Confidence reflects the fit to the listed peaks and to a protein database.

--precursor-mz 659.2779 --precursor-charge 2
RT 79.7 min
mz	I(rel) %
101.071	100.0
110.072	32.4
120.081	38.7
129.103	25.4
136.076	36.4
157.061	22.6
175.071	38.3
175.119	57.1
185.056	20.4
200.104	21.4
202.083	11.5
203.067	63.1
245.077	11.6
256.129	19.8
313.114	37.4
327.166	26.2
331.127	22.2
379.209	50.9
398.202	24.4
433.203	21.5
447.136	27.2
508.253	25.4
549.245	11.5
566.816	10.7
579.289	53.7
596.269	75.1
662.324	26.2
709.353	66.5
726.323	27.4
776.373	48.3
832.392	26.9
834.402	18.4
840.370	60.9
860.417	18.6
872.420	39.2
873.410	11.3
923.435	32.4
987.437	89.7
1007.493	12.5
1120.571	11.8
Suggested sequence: DSQFNM[Oxidation]AEGFR [almost certain]
Modifications: oxidation on M6
Formula: C55H80N16O20S
Calculated monoisotopic mass: 1316.5456 Da
Matched intensity: 58%
Bond coverage: 8 of 10
Protein: 2'-5'-oligoadenylate synthase 3 (OAS3, Q9Y6K5)
Observed mass: 1316.541 Da
Assigned peaks: 101.07 immonium Q; 120.08 immonium F; 175.07 a2; 175.12 y1; 185.06 b2-H2O; 203.07 b2; 313.11 b3-H2O; 331.13 b3; 379.21 y3; 508.25 y4; 549.25 y9-H2O^2; 579.29 y5; 662.32 y6-CH4SO; 726.32 y6; 776.37 y7-CH4SO; 840.37 y7; 923.44 y8-CH4SO; 987.44 y8

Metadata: Taxon: Homo sapiens. Sample conditions: method: Q Exactive, LC-MS/MS. The digest was prepared with trypsin. Fragmentation was carried out by HCD.